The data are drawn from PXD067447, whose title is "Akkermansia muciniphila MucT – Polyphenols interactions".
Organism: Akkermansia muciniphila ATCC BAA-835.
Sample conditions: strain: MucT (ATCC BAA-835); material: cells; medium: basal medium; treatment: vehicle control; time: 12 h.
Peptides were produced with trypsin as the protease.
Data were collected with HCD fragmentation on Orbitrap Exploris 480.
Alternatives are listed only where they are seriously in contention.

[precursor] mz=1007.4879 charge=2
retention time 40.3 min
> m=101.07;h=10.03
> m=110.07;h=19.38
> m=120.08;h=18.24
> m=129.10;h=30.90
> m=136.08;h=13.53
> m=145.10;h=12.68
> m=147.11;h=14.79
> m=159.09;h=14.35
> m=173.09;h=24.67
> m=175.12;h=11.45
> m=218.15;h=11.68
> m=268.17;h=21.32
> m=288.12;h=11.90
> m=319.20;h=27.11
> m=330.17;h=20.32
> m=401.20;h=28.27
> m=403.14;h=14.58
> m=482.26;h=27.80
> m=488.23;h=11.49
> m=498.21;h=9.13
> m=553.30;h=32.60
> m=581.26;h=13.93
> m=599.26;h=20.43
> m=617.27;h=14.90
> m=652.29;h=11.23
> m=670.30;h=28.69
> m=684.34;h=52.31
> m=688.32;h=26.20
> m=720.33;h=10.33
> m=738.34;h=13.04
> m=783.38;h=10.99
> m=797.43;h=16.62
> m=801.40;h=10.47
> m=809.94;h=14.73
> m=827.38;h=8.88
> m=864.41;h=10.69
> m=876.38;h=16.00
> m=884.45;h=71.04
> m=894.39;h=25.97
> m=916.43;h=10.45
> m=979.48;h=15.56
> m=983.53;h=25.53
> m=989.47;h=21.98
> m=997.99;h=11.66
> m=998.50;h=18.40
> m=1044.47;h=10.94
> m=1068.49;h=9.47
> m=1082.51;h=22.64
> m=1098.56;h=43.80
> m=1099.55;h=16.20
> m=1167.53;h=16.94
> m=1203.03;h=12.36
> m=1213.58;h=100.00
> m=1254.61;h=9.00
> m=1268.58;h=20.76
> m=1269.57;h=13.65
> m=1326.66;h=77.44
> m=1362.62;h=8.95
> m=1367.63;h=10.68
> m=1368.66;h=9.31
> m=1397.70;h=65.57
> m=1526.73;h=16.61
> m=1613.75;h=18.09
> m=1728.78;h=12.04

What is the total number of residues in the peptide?
Peptide length = 19 residues.

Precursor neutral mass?
The expression (m/z − 1.00728) × 2 evaluates to 2012.961 Da.

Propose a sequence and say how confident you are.
* ATLDSEALDDVSIMAYTAK (prob. 0.99)

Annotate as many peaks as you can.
{"1213.58": "y11", "1326.66": "y12", "884.45": "y8", "1397.70": "y13", "684.34": "y6", "1098.56": "y10", "553.30": "y5", "129.10": "y1-H2O", "670.30": "b7-H2O", "401.20": "b4", "482.26": "y4", "319.20": "y3", "688.32": "b7", "983.53": "y9", "173.09": "b2", "268.17": "b3-H2O", "599.26": "b6-H2O", "330.17": "internal-TLD", "998.50": "prec-H2O^2", "1613.75": "y15", "797.43": "y7", "1526.73": "y14", "617.27": "b6", "147.11": "y1", "403.14": "internal-DSEA", "136.08": "Y immonium", "145.10": "a2", "1728.78": "y16", "288.12": "internal-SEA", "218.15": "y2", "488.23": "b5", "783.38": "b8-H2O", "801.40": "b8", "916.43": "b9"}

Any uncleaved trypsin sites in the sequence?
None.

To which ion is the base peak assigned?
Peak m/z 1213.58 -> y11: the last 11 residues (DDVSIMAYTAK), charge 1+.

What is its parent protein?
Delta-aminolevulinic acid dehydratase (Amuc_1730, B2UMJ2), residues 183 to 201.